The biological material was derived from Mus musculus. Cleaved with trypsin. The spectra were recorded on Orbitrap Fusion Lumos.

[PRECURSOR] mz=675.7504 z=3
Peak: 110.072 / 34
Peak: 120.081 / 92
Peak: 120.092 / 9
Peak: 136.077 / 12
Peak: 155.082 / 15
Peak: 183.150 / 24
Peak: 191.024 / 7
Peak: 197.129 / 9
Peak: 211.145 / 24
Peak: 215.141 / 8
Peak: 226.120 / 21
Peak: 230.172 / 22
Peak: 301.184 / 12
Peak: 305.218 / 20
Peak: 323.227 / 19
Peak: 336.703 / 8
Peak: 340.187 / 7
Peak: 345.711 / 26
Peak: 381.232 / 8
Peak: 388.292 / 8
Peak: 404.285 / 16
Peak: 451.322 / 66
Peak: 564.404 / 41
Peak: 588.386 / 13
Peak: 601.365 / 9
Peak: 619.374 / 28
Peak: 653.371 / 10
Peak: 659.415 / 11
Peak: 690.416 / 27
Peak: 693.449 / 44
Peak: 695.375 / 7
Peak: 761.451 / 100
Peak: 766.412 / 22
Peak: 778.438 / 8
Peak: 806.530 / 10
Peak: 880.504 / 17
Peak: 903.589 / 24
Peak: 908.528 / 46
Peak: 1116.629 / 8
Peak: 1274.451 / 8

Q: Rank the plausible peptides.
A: (tmtpro)-VNTAAFLTPLELK(tmtpro), very high, 99%

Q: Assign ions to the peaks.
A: b5 761.451; imm. F 120.081; y1 451.322; b6 908.528; y3 693.449; y2 564.404; b3 619.374; b4 690.416; int(PL-CO) 183.150; int(PL) 211.145; y5 903.589; cleaved tag 305.218; b1 404.285; y9-H2O^2+ 659.415; y4 806.530; int(LT-H2O) 197.129; b3-H2O 601.365; int(LT) 215.141; int(PLE) 340.187

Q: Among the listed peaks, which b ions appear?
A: b1, b3, b4, b5 and b6.

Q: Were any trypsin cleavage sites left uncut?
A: There are none.

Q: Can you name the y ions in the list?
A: y1, y2, y3, y4 and y5.